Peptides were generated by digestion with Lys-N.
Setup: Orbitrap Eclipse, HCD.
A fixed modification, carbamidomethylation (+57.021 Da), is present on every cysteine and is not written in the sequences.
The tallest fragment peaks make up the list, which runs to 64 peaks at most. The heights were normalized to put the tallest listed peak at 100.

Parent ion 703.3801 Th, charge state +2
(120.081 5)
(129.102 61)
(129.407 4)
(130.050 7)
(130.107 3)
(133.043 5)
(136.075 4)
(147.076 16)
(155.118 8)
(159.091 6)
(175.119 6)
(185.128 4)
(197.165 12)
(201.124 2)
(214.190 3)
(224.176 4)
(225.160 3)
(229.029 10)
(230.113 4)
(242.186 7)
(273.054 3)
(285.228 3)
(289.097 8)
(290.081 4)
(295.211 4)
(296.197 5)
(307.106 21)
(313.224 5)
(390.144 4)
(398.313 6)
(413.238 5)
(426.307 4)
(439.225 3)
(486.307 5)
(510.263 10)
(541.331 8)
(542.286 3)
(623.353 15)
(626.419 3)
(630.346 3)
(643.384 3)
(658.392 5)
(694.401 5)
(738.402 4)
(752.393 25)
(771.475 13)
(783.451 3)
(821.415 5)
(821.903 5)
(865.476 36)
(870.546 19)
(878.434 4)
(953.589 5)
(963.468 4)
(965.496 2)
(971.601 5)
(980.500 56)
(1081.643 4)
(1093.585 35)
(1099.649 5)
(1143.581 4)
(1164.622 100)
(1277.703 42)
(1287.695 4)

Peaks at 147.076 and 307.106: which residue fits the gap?
That is a gap of 160.030, so it matches cysteine (C) with carbamidomethylation (residue mass 160.031).

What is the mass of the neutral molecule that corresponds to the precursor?
From (m/z − 1.00728) × 2 we get 1404.746 Da.

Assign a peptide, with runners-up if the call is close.
  KPLFTALVTQCQ [95%]

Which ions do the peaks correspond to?
120.081 -> immonium F | 130.050 -> y1-NH3 | 133.043 -> immonium C(cam) | 147.076 -> y1 | 289.097 -> y2-H2O | 290.081 -> y2-NH3 | 307.106 -> y2 | 486.307 -> b4 | 541.331 -> b10-H2O++ | 630.346 -> b11++ | 658.392 -> b6 | 771.475 -> b7 | 870.546 -> b8 | 953.589 -> b9-H2O | 971.601 -> b9 | 1081.643 -> b10-H2O | 1099.649 -> b10
Probable co-eluting peptide: KLALDIEIATYR, 2+, precursor 703.40. Ions: 175.119 -> y1 | 242.186 -> b2 | 313.224 -> b3 | 426.307 -> b4 | 510.263 -> y4 | 623.353 -> y5 | 752.393 -> y6 | 865.476 -> y7 | 980.500 -> y8 | 1093.585 -> y9 | 1164.622 -> y10 | 1277.703 -> y11